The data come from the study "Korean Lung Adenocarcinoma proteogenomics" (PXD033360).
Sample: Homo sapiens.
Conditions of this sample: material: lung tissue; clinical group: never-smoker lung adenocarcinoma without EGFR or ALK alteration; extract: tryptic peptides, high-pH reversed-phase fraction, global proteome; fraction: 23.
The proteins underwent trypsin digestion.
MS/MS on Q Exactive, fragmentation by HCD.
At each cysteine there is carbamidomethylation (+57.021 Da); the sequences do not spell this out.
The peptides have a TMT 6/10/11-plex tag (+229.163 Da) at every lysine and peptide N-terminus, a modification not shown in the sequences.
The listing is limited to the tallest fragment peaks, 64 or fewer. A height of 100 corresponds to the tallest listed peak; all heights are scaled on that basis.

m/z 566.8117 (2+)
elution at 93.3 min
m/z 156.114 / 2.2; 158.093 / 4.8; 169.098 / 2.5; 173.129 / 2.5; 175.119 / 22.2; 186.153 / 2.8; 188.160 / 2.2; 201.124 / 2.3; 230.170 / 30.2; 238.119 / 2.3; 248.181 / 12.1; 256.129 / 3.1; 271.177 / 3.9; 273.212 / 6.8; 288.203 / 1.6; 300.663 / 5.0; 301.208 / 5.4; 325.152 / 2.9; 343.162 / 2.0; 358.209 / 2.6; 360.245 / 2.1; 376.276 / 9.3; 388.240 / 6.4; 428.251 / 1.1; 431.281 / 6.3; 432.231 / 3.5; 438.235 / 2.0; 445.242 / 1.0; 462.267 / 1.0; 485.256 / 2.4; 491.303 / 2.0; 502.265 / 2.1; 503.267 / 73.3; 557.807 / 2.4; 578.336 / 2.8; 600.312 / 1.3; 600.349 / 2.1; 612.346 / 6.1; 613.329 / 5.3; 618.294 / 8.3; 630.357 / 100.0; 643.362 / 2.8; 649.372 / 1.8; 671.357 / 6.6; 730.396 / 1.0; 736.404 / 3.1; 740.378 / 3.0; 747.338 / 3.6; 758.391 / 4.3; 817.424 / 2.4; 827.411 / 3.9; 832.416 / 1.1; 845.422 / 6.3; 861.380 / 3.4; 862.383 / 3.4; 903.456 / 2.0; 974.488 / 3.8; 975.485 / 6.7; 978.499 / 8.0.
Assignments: 175.119 = y1 +R, 288.203 = y2 +L, 462.267 = y4 +SS, 630.357 = y6 +PA, 832.416 = y8 +SD, 301.208 = b1 +A, 388.240 = b2 +S, 503.267 = b3 +D, 671.357 = b5 +PA, 758.391 = b6 +S, 845.422 = b7 +S, 158.093 = y1-NH3, 271.177 = y2-NH3, 358.209 = y3-NH3, 445.242 = y4-NH3, 612.346 = y6-H2O, 613.329 = y6-NH3, 485.256 = b3-H2O, 740.378 = b6-H2O, 827.411 = b7-H2O, 273.212 = a1, 360.245 = a2, 643.362 = a5, 730.396 = a6, 817.424 = a7, 557.807 = parent-H2O 2+, 169.098 = internal PA, 173.129 = internal SL-CO, 201.124 = internal SL, 238.119 = internal PAS-H2O, 256.129 = internal PAS, 343.162 = internal PASS, 230.170 = cleaved tag
Call: ASDPASSLR [confident]
Bonds covered: 7 of 8
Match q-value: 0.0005
From protein: RalBP1-associated Eps domain-containing protein 1 (REPS1, Q96D71)
Position in protein: 661-669
Stretches of unproven order: P4-A5
Further peaks fit a co-eluting peptide: SDADENVSASDK [z=3] - 376.276 = y1, 432.231 = b2, 491.303 = y2, 578.336 = y3, 618.294 = b4, 649.372 = y4, 736.404 = y5, 747.338 = b5, 861.380 = b6